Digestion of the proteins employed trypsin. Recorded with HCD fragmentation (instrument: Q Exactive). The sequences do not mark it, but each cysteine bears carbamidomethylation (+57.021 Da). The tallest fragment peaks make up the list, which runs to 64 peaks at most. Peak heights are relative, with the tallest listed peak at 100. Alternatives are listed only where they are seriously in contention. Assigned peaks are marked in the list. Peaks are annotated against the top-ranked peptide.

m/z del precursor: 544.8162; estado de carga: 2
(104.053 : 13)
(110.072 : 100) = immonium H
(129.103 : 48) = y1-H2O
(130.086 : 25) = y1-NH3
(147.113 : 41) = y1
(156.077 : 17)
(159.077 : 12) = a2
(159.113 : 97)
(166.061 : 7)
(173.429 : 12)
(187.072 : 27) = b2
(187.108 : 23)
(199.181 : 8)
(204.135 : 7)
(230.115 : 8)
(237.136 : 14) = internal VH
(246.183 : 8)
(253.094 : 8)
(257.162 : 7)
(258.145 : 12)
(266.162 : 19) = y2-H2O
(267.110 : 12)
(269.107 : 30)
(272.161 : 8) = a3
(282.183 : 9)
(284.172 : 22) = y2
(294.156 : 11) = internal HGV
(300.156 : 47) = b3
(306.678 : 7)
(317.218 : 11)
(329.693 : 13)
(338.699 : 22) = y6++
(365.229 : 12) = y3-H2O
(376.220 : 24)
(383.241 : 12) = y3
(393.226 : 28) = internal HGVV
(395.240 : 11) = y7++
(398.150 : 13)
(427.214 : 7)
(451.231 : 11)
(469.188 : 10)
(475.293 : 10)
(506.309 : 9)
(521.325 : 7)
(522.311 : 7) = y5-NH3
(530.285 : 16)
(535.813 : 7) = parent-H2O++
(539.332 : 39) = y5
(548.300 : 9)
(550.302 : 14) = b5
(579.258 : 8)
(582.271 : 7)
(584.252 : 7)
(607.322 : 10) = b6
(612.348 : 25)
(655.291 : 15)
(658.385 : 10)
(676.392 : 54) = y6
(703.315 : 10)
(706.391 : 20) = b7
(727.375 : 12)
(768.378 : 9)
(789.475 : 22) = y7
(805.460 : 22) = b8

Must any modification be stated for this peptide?
None to report.

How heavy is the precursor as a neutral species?
Computed: 1087.618 Da. Method: (m/z − 1.00728) × 2.

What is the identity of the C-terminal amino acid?
That is lysine (K).

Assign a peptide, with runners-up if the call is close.
GEIIHGVVHK (confidence 99%)